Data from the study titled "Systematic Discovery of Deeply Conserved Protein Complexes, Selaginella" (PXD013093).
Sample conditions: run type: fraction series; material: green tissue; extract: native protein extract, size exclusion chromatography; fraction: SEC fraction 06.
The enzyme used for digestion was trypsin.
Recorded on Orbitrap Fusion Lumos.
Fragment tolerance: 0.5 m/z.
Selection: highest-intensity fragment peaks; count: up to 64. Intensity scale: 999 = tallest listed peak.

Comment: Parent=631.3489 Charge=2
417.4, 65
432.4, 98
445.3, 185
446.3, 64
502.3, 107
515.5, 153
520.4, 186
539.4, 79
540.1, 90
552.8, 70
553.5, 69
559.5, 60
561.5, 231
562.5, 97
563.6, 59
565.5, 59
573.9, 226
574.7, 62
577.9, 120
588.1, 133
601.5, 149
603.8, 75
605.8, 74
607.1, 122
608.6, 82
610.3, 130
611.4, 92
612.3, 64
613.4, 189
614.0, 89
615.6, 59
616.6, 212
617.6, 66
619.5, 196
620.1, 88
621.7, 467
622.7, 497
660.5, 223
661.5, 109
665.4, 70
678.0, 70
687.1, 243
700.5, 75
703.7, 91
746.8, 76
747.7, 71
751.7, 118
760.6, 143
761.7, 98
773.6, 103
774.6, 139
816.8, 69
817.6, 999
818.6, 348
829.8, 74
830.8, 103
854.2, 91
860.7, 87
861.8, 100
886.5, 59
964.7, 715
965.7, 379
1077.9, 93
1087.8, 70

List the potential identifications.
1. SPIFGGSTGGLLR | confident, 99%

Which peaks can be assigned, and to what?
m/z 417.4: a4
m/z 445.3: b4
m/z 446.3: b4 M+1
m/z 502.3: b5
m/z 515.5: y5
m/z 559.5: b6
m/z 588.1: y12++
m/z 616.6: y6
m/z 617.6: y6 M+1
m/z 622.7: precursor-H2O++
m/z 703.7: y7
m/z 760.6: y8
m/z 817.6: y9
m/z 818.6: y9 M+1
m/z 861.8: b10
m/z 964.7: y10
m/z 965.7: y10 M+1
m/z 1077.9: y11
m/z 1087.8: b12

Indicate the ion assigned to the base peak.
m/z 817.6 is due to y9, that is, the last 9 residues (GGSTGGLLR), charge 1+.

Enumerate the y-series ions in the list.
y5, y6, y7, y8, y9, y10, y11 and y12.

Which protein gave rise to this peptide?
ABC transporter domain-containing protein (SELMODRAFT_448960, D8TBL2), residues 846 to 858 (shared; other genes: 1).

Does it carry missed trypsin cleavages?
Zero missed sites.